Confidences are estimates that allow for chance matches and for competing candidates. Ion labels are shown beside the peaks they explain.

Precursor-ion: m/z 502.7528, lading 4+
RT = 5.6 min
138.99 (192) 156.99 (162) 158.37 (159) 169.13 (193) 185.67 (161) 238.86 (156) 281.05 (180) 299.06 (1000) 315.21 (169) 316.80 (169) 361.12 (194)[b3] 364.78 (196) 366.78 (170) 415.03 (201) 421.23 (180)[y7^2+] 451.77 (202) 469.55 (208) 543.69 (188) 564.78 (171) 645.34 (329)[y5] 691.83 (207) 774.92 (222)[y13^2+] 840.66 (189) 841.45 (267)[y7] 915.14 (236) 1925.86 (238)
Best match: C(cam)EAVC(cam)GKPKHPVDQVQR
Probability: 0.90
Lower-ranked matches: none close
Molecular formula: C83H138N28O26S2
Calculated monoisotopic mass: 2006.9778 Da
Mass error: +2.1 ppm
Share of listed intensity explained: 20%
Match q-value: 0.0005
Protein match: Haptoglobin (Hp, P06866)
Precursor neutral mass: 2006.982 Da

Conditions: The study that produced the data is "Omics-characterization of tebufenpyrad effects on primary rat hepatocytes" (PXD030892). Sampled organism(s): Rattus norvegicus. The study examines how the pesticide and mitochondrial complex I inhibitor tebufenpyrad affects liver cells using proteomics. Primary rat hepatocytes were exposed for 24 hours to tebufenpyrad or a DMSO solvent control in triplicate, and both cell lysates and culture media (secretome) were analysed. The sample: treatment: vehicle (DMSO); dose: 0 µM (1% DMSO); time: 24 h. Cleaved with trypsin. The data come from Q Exactive.